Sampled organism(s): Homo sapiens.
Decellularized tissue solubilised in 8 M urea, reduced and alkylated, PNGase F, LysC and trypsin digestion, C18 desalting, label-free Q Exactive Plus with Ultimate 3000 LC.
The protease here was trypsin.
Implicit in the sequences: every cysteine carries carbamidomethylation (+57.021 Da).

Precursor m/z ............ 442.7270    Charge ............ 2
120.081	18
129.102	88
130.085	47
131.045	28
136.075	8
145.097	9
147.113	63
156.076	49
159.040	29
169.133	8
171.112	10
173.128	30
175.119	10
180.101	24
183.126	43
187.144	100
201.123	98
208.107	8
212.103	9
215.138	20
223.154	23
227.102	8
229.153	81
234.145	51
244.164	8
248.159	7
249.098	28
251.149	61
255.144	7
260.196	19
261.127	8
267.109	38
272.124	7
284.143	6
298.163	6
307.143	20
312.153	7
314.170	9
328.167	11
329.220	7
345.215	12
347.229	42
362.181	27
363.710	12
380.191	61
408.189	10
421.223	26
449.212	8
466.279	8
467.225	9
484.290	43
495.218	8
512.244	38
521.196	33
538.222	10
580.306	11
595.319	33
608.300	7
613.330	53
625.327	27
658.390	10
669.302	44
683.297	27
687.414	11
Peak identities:
y1	147.11
y2	234.15
y3	347.23
y4	484.29
y5	613.33
y6(2+)	363.71
b1	159.04
b2	272.12
b4	538.22
y1-H2O	129.10
y1-NH3	130.09
y3-H2O	329.22
y4-H2O	466.28
y5-H2O	595.32
y5-H2O(2+)	298.16
a1	131.05
int(LEH-H2O)	362.18
int(LEH)	380.19
int(EHLS)	467.23
Call: [Carbamyl]-DLEHLSK
Reliability: strong, 90%
Mods: carbamylation on the N-terminus
Theoretical neutral mass: 883.4399 Da
Precursor error: -0.6 ppm
Explained intensity: 37%
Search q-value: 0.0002
Source protein: Protein disulfide-isomerase A4 (PDIA4, P13667)
Protein's organism: Homo sapiens
Precursor neutral mass: 883.439 Da
Order taken from the database: none